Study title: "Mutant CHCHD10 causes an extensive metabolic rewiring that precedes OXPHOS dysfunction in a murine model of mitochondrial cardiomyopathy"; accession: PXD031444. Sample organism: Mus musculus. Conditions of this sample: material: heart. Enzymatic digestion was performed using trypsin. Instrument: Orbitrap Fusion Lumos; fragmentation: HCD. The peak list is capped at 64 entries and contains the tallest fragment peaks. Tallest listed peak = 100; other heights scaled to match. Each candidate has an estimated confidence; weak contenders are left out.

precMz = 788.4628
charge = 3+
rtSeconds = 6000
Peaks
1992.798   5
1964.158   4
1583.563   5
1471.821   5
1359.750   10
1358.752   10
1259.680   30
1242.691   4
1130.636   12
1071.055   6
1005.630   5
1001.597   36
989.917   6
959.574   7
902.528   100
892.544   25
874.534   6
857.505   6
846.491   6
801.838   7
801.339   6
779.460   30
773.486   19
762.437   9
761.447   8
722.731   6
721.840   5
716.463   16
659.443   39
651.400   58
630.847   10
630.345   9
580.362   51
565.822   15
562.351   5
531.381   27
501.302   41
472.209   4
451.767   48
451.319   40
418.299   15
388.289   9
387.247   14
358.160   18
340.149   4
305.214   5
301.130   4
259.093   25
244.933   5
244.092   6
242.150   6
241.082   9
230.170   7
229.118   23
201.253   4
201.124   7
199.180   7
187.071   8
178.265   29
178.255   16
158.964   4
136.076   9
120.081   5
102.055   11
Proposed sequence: (tmtpro)-LLQGGEVEEVILQAEK(tmtpro), 0.99
Modified residues: a TMTpro tag on the N-terminus and a TMTpro tag on K16
Molecular formula: C93[13C]14H181N21[15N]4O33
Calculated monoisotopic mass: 2362.3605 Da
Precursor error: +2.6 ppm
Share of listed intensity explained: 69%
Cleavages seen: 15 of 15
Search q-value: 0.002
Protein match: NADH dehydrogenase [ubiquinone] 1 alpha subcomplex subunit 5 (Ndufa5, Q9CPP6)
Location: 71-86
Species: Mus musculus
Measured neutral mass: 2362.367 Da
Peptide ends: one end was not made by the enzyme
Annotation: b6 at 902.528, y3 at 651.400, y2 at 580.362, y1 at 451.319, b3 at 659.443, b7 at 1001.597, y4 at 779.460, b9 at 1259.680, b2 at 531.381, y5 at 892.544, int(EE) at 259.093, int(EV) at 229.118, b5 at 773.486, int(EVE) at 358.160, b4 at 716.463, b1 at 418.299, b8 at 1130.636, imm E at 102.055, b10 M+1 at 1359.750, b10 at 1358.752, y4-NH3 at 762.437, int(EE-H2O) at 241.082, int(GE) at 187.071, y4-H2O at 761.447, int(EV-CO) at 201.124, y5-H2O at 874.534, int(LQ) at 242.150, int(GGE) at 244.092, y2-H2O at 562.351, tag ion at 305.214, b11 at 1471.821, y6 at 1005.630, int(EVE-H2O) at 340.149